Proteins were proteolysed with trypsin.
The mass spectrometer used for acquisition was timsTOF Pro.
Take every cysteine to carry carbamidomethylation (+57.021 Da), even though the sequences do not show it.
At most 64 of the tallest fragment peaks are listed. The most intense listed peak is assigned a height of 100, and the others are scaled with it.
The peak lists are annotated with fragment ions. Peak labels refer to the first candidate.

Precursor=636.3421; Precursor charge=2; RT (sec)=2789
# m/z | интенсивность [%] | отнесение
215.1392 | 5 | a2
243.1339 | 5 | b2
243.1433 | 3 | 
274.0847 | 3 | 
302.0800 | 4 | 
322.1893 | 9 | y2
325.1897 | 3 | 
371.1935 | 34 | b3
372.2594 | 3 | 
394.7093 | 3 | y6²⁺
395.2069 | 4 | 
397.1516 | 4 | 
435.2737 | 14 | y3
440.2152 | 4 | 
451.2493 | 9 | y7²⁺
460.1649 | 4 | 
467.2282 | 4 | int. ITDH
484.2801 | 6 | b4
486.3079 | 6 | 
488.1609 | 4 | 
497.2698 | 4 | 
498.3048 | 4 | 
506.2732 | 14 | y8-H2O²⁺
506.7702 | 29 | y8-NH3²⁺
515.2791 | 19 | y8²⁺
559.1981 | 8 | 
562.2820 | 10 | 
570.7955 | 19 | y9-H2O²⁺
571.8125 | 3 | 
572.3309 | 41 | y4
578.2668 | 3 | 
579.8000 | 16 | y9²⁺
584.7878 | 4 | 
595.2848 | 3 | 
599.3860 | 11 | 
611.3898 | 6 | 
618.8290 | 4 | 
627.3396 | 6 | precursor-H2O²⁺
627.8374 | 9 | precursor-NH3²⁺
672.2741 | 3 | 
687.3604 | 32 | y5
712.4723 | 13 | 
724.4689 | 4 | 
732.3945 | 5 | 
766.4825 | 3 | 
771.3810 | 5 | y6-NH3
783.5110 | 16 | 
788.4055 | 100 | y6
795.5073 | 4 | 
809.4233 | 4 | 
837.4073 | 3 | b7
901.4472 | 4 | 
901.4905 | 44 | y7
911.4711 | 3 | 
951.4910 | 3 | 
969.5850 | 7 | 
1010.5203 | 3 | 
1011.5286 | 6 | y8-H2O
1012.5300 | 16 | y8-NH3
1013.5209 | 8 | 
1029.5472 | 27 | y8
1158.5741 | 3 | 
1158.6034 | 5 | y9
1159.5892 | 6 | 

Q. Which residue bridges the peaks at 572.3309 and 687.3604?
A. It works out to 115.0295, which fits aspartate (D) (residue mass 115.0269).

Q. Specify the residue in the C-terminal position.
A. Arginine, R.

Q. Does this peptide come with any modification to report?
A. Modifications to report: none.

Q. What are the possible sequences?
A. LEQITDHIFR
Confidence: 99%

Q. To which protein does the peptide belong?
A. EF-hand domain-containing protein (IZO911_LOCUS1067, A0A813M322, Adineta steineri), residues 64 to 73; the same sequence is also encoded elsewhere (other genes: 3).

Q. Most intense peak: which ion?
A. What appears at m/z 788.4055 is y6, namely the last 6 residues (TDHIFR), charge 1+.